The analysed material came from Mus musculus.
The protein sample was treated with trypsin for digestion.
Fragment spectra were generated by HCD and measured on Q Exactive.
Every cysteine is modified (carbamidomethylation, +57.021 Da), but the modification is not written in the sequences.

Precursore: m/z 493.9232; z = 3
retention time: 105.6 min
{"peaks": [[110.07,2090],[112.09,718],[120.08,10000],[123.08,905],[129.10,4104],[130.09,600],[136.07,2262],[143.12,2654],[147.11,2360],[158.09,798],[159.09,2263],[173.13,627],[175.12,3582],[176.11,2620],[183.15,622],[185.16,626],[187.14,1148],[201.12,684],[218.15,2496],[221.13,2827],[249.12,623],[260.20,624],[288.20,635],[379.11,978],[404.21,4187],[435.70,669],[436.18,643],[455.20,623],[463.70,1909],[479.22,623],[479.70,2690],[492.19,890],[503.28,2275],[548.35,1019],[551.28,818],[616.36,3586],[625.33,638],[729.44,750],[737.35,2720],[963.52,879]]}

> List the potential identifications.
CM[Oxidation]ALSTAILVGEAK, probability 0.99

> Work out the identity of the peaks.
129.10 [y1-H2O], 130.09 [y1-NH3], 147.11 [y1], 201.12 [y2-NH3], 218.15 [y2], 379.11 [b3], 404.21 [y4], 492.19 [b4], 503.28 [y5], 616.36 [y6], 729.44 [y7]

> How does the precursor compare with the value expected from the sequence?
Calculated m/z 493.9230 implies an error of +0.3 ppm.

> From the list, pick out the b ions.
b3 and b4.

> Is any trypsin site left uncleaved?
Zero missed sites.